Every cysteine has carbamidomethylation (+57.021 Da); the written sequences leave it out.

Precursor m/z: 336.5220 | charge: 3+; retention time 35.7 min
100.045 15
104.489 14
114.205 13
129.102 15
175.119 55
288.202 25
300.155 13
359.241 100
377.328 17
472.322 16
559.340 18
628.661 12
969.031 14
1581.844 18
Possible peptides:
1. KDYEIALR [very high]
PTMs: none; Molecular formula: C45H74N12O14; Calculated monoisotopic mass: 1006.5447 Da; Error: -0.6 ppm; Intensity explained: 57%; Bond coverage: 4 of 7; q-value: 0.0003; Protein's organism: Bacillus amyloliquefaciens; Residues the ladder does not order: K1-E4
Ion assignments: 175.119 y1+ | 288.202 y2+ | 359.241 y3+ | 472.322 y4+

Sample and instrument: Derived from Bacillus amyloliquefaciens. Sample conditions: strain: Ba168 (CGMCC 6462); material: culture supernatant proteins; medium: inorganic nitrogen medium (glucose, ammonium sulfate); time: 72 h; extract: ammonium sulfate precipitate, tryptic digest. The protein sample was treated with trypsin for digestion. What were the spectra measured on? Q Exactive.